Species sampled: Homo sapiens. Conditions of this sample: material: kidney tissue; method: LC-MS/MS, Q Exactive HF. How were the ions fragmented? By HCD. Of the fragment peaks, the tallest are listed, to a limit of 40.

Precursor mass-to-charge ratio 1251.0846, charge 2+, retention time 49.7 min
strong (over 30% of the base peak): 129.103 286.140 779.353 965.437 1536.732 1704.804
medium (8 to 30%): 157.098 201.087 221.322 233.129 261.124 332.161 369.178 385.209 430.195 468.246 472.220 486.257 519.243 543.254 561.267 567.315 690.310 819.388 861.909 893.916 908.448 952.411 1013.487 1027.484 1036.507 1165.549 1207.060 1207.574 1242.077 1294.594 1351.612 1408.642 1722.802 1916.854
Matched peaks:
a2 129.103
b2 157.098
y2-H2O 201.087
int(PY-CO) 233.129
int(PY) 261.124
b3 286.140
int(PYA) 332.161
b4 385.209
y5-H2O 430.195
b5-H2O 468.246
b5 486.257
y6 519.243
int(PYAGTA) 561.267
b6-H2O 567.315
y8 779.353
b16++ 861.909
b9 908.448
y9 965.437
b19++ 1027.484
b10 1036.507
b11 1165.549
y12 1207.574
precursor-H2O++ 1242.077
b12 1294.594
b13 1351.612
b14 1408.642
b15 1536.732
b16-H2O 1704.804
b16 1722.802
y18 1916.854
Candidate: GVEVTVGHEQEEGGKWPYAGTAEA
Confidence in the match: high
Elemental formula: C109H161N29O39 | Protein's organism: Homo sapiens